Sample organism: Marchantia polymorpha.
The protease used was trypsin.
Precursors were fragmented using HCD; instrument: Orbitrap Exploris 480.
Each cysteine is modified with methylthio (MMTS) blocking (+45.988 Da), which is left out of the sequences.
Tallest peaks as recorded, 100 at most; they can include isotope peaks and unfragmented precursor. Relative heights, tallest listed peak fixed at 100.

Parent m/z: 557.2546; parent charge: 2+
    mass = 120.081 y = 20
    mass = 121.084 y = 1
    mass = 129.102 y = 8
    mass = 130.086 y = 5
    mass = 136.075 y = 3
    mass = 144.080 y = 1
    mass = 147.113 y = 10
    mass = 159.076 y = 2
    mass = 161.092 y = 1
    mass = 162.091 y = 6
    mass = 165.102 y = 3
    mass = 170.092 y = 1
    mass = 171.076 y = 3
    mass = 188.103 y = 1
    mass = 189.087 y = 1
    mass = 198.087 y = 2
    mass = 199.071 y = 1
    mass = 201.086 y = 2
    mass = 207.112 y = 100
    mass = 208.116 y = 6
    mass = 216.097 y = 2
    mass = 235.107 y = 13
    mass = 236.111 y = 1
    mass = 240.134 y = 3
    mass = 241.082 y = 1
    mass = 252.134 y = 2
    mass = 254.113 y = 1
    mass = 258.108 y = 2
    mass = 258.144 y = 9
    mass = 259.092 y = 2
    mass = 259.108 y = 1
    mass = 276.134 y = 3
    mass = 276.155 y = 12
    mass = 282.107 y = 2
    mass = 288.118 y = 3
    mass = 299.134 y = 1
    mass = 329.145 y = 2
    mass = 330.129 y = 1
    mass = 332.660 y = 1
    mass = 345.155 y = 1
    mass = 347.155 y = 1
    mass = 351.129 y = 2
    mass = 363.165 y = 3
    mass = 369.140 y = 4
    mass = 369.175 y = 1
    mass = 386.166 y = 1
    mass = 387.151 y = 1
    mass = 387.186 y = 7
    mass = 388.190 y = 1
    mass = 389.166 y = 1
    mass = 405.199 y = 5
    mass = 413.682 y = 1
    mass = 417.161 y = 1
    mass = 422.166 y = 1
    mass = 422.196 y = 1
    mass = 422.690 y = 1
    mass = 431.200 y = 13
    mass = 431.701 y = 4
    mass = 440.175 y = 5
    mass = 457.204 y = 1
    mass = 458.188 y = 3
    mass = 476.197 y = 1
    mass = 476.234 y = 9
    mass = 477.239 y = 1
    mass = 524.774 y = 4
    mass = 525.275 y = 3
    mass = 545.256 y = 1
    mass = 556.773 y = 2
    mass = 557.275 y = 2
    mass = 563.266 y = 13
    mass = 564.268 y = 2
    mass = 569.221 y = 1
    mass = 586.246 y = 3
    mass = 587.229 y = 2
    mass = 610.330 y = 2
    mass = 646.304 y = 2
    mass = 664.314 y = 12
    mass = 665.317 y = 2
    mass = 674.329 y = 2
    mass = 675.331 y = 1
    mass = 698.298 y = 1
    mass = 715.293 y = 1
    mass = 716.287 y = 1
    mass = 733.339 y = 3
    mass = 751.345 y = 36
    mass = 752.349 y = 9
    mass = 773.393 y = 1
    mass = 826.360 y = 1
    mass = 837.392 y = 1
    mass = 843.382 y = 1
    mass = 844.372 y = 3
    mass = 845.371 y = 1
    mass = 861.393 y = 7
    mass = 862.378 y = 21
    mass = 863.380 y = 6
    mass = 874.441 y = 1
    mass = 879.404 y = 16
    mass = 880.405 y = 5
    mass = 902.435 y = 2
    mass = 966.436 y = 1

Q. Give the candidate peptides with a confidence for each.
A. SFQSTSAEEK 99%

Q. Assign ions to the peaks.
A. 120.081 -> imm(F), 121.084 -> imm(F) isotope, 129.102 -> y1-H2O, 130.086 -> y1-NH3, 147.113 -> y1, 159.076 -> internal-SA, 161.092 -> internal-ST-CO, 171.076 -> internal-ST-H2O, 188.103 -> internal-QS-CO, 189.087 -> internal-ST, 198.087 -> internal-QS-H2O, 201.086 -> internal-AE, 207.112 -> a2, 208.116 -> a2 isotope, 216.097 -> internal-QS, 235.107 -> b2, 236.111 -> b2 isotope, 241.082 -> internal-EE-H2O, 258.144 -> y2-H2O, 259.092 -> internal-EE, 276.134 -> internal-FQ, 276.155 -> y2, 288.118 -> internal-SAE, 330.129 -> internal-AEE, 332.660 -> y6++, 345.155 -> b3-H2O, 347.155 -> internal-STSA, 363.165 -> b3, 387.186 -> y3-H2O, 388.190 -> y3-H2O isotope, 389.166 -> internal-TSAE, 405.199 -> y3, 417.161 -> internal-SAEE, 431.200 -> y8-H2O++, 431.701 -> y8-H2O++ isotope, 476.234 -> y4, 477.239 -> y4 isotope, 545.256 -> y5-H2O, 563.266 -> y5, 564.268 -> y5 isotope, 646.304 -> y6-H2O, 664.314 -> y6, 665.317 -> y6 isotope, 733.339 -> y7-H2O, 751.345 -> y7, 752.349 -> y7 isotope, 861.393 -> y8-H2O, 862.378 -> y8-NH3, 863.380 -> y8-NH3 isotope, 879.404 -> y8, 880.405 -> y8 isotope

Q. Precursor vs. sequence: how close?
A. Taking 557.2566 as the calculated m/z, the error equals -3.5 ppm.

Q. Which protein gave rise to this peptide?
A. Protein ENHANCED DISEASE RESISTANCE 2 C-terminal domain-containing protein (AXG93_2189s1250, A0A176WSA6), residues 210 to 219; number of other genes with the same peptide: 1.

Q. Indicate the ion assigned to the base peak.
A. Identity of m/z 207.112: a2 - the first 2 residues (SF), charge 1+, minus CO.

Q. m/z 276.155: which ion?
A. Peak at m/z 276.155, assigned y2: the last 2 residues (EK), charge 1+.